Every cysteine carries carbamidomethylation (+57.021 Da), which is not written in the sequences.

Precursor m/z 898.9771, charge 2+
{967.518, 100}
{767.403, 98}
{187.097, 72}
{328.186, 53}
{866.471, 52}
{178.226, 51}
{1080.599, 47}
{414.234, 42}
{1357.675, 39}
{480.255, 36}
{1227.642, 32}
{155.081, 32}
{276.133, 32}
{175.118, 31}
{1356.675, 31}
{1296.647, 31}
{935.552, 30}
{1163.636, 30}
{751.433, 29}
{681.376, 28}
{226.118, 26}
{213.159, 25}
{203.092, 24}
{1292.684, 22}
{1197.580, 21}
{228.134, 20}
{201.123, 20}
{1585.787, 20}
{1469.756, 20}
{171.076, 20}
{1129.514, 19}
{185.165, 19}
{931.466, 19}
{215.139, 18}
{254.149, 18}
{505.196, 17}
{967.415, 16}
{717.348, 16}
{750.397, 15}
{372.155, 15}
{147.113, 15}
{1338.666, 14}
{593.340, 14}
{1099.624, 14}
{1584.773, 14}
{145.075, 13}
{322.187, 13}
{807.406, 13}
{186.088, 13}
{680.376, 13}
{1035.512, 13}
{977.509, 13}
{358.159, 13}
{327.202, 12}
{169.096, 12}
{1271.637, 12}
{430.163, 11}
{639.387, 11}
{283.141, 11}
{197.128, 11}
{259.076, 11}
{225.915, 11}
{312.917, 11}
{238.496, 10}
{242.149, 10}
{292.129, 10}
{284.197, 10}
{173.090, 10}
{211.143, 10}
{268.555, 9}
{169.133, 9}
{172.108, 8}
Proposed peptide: IVDLEM(ox)LTVSSIGTFR (confidence 99%)
Mods: oxidation on M6 | Molecular formula: C79H133N19O26S | Calculated monoisotopic mass: 1795.9390 Da | Precursor error: +0.4 ppm | Explained intensity: 44% | Cleavages seen: 13 of 15 | Protein match: EGF-containing fibulin-like extracellular matrix protein 1 (EFEMP1, Q12805) | Protein's organism: Homo sapiens | Neutral mass: 1795.940 Da | Cleavage: one end was not made by the enzyme | Order not fixed by the main ion series: I1-V2, G13-T14
Explained peaks:
y1	175.118
a2	185.165
b2	213.159
y2	322.187
b3	328.186
internal DLE	358.159
y4	480.255
internal DLEM(ox)	505.196
y5	593.340
y6	680.376
b6	717.348
y7	767.403
y8	866.471
y9	967.518
y10	1080.599
y11-CH4SO	1163.636
y11	1227.642
y12-CH4SO	1292.684
y12-H2O	1338.666
y12	1356.675
y12+i	1357.675
y13	1469.756

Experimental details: In terms of species, the sample is from Homo sapiens. Proteins were subjected to digestion with trypsin. Acquisition: HCD on Orbitrap Fusion Lumos.